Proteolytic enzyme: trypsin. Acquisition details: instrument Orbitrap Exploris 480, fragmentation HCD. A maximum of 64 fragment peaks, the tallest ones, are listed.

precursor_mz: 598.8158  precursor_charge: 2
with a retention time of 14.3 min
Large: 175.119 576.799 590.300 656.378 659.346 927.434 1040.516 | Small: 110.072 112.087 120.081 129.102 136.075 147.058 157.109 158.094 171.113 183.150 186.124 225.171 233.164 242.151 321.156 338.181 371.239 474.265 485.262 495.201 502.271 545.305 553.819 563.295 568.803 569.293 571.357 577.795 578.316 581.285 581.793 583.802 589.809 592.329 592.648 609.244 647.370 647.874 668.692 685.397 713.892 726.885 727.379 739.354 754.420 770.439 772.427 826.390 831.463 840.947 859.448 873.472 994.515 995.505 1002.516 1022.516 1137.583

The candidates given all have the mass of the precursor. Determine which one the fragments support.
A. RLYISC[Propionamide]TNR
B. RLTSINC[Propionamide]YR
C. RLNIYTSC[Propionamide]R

Choose B, RLTSINC[Propionamide]YR.

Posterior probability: 0.90
Fragment assignments:
ion	m/z
imm R-NH3	112.09
imm Y	136.08
y1-H2O	157.11
y1-NH3	158.09
y1	175.12
y2-NH3	321.16
y2	338.18
b3	371.24
y3-NH3	495.20
b5	571.36
precursor-H2O²⁺	589.81
precursor-NH3²⁺	590.30
y4-NH3	609.24
b6	685.40
y5	739.35
y6	826.39
b7	859.45
y7	927.43
a8	994.52
b8	1022.52
y8	1040.52